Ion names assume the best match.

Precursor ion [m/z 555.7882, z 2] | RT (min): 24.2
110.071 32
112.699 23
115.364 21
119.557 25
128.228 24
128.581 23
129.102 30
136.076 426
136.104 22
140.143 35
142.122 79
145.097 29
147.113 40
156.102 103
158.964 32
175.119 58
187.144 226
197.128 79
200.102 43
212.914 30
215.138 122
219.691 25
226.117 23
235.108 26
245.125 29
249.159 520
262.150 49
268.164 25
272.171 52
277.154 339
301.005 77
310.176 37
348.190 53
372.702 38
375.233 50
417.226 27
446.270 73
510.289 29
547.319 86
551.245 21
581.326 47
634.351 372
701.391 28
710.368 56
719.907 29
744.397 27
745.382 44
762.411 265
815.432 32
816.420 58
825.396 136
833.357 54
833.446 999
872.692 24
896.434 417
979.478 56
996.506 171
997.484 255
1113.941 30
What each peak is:
m/z 147.113: y1 +K
m/z 310.176: y2 +Y
m/z 510.289: y3 +K[+72.0211]
m/z 581.326: y4 +A
m/z 710.368: y5 +E
m/z 825.396: y6 +D
m/z 896.434: y7 +A
m/z 997.484: y8 +T
m/z 215.138: b2 +IT
m/z 129.102: y1-H2O
m/z 979.478: y8-H2O
m/z 197.128: b2-H2O
m/z 268.164: b3-H2O
m/z 187.144: a2
m/z 136.076: imm Y
Call: ITADEAK[+72.0211]YK
Certainty: 90%
Other contenders: none found
Modifications: lactylation on K7 | Molecular formula: C49H79N11O18 | Calculated mass: 1109.5605 Da | Intensity explained: 32% | Bonds covered: 8 of 8 | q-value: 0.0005 | Observed mass: 1109.562 Da | Residues the ladder does not order: none

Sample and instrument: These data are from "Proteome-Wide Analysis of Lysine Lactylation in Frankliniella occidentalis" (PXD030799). The sample under study is from Frankliniella sp. BIOUG14947-G11. Conditions of this sample: material: whole insect; extract: anti-lactyllysine immunoaffinity enrichment. Peptides were generated by digestion with trypsin. The fragmentation method was HCD, and the measurements were made on Q Exactive HF.